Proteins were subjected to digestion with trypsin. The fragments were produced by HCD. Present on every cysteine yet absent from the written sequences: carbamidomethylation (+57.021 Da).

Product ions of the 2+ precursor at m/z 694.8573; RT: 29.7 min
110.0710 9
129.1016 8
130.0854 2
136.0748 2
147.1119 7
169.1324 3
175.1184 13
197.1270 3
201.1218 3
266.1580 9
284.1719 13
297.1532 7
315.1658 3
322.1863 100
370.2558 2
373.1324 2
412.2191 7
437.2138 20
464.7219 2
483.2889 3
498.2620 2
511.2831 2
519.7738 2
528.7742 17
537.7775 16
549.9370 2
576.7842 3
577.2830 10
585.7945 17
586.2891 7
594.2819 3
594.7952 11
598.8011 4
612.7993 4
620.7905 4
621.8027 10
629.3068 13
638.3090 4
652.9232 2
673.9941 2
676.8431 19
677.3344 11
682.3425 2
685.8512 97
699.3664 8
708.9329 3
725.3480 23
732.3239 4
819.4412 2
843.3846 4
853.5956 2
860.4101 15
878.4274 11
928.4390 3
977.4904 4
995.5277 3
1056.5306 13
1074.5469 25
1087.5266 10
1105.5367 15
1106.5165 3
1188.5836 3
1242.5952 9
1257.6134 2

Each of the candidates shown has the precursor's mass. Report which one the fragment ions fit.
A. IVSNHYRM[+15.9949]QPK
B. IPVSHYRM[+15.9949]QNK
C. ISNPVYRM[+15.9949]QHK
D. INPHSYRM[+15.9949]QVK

C: ISNPVYRM[+15.9949]QHK. Ion matches (b and y): 4 for A, 4 for B, 16 for C and 4 for D.

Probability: 99%
Peak labels:
685.8512  p-H2O^2+
1074.5469  y8
537.7775  y8^2+
1105.5367  b9
629.3068  y10-H2O^2+
284.1719  y2
594.7952  y9^2+
878.4274  y6
621.8027  b10^2+
1087.5266  b9-H2O
1242.5952  b10
266.1580  y2-H2O
110.0710  imm(H)
129.1016  y1-H2O
297.1532  b3-H2O
147.1119  y1
412.2191  b4
586.2891  y9-NH3^2+
977.4904  b8
638.3090  y10^2+
612.7993  b10-H2O^2+
483.2889  a5
169.1324  PV-CO internal
201.1218  b2
1188.5836  y9
315.1658  b3
197.1270  PV internal
1257.6134  y10-H2O
136.0748  imm(Y)
130.0854  y1-NH3
511.2831  b5